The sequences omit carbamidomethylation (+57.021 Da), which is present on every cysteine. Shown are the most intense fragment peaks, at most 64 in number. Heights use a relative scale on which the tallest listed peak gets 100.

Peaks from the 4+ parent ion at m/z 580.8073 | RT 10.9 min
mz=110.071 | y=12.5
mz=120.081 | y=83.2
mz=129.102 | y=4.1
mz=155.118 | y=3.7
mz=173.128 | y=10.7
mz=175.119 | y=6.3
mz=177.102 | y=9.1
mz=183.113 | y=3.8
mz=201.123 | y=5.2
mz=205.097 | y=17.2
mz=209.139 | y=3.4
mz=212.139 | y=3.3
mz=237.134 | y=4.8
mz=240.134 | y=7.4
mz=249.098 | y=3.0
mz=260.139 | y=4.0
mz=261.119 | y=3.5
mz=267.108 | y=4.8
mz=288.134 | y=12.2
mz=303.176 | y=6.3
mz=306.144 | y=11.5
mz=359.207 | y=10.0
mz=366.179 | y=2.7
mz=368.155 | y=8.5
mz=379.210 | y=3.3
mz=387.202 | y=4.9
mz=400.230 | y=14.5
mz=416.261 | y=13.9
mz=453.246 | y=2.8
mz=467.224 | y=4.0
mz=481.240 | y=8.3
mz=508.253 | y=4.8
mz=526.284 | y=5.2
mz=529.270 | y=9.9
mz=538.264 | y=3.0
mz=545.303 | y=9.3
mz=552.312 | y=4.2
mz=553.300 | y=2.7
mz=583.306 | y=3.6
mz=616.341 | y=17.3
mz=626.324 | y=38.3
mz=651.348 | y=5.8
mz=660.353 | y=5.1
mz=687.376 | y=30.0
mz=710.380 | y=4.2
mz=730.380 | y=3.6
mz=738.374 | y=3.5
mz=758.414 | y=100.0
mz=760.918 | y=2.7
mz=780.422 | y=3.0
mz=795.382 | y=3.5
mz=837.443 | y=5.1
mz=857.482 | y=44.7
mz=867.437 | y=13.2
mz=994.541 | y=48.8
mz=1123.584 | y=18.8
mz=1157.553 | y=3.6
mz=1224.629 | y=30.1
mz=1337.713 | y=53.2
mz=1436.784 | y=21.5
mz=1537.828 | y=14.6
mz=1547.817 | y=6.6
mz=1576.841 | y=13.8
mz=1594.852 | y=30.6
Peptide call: IQHQLESEKFPPLFPEGPAR
Reliability: 90%
Alternative assignments: none found
Modifications: none | Mass error: -0.5 ppm | Share of listed intensity explained: 22% | Neutral mass: 2319.200 Da | Residues whose order the peaks leave open: I1-H3, Q4-L13, G17-A19
Explained peaks:
m/z 175.119: y1+
m/z 400.230: y4+
m/z 529.270: y5+
m/z 626.324: y6+
m/z 387.202: y7++
m/z 379.210: b3+
m/z 1547.817: b13+
m/z 508.253: int(HQLE)
m/z 110.071: immonium H
m/z 120.081: immonium F

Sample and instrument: The proteins underwent trypsin digestion. The instrument in this experiment was Orbitrap Fusion Lumos.